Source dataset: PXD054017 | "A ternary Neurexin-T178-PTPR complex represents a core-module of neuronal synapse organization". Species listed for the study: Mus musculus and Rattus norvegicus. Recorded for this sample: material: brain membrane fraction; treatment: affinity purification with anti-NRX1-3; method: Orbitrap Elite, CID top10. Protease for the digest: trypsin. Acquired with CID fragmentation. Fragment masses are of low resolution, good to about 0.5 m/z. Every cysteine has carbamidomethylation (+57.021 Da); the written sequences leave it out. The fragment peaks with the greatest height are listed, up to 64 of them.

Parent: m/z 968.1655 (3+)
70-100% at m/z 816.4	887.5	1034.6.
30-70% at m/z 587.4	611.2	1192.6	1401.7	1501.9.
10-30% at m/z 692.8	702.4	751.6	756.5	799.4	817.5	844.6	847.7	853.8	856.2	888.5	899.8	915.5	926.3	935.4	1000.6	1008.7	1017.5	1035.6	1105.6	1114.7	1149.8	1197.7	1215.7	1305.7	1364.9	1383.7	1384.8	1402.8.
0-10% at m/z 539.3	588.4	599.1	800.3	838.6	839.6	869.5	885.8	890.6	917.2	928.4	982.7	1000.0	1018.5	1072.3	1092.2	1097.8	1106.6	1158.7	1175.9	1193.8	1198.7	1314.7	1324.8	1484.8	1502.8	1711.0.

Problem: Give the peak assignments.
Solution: 587.4 (y5) | 702.4 (y6 +D) | 816.4 (y7 +N) | 1034.6 (y9 +FA) | 1105.6 (y10 +A) | 1192.6 (y11 +S) | 1305.7 (y12 +I) | 1501.9 (y14 +PV) | 751.6 (y14++) | 844.6 (y15++ +W) | 756.5 (b7) | 1000.6 (b9 +ML) | 1114.7 (b10 +N) | 1215.7 (b11 +T) | 1401.7 (b12 +W) | 1711.0 (b15 +PVI) | 856.2 (b15++) | 899.8 (b16++ +S) | 935.4 (b17++ +A) | 1158.7 (b21++) | 1364.9 (b25++) | 1017.5 (y9-NH3) | 1484.8 (y14-NH3) | 539.3 (b5-NH3) | 982.7 (b9-H2O) | 1097.8 (b10-NH3) | 1197.7 (b11-H2O) | 1383.7 (b12-H2O) | 890.6 (b16-H2O++) | 1092.2 (b20-H2O++) | 1149.8 (b21-H2O++) | 799.4 (y7-NH3 or b14++) | 869.5 (b8-H2O or y8-H2O) | 887.5 (y8 or b8) | 1008.7 (y18++ or b18++) | 588.4 (y5 13C) | 817.5 (y7 13C) | 1018.5 (y9-NH3 13C) | 1035.6 (y9 13C) | 1106.6 (y10 13C) | 1193.8 (y11 13C) | 1384.8 (b12-H2O 13C) | 1402.8 (b12 13C) | 1502.8 (y14 13C)

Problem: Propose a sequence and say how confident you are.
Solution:
1) QTVQVSLMLNTWPVISAFANDPDVTR [0.99]

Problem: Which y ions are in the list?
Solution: y5, y6, y7, y9, y10, y11, y12, y14 and y15.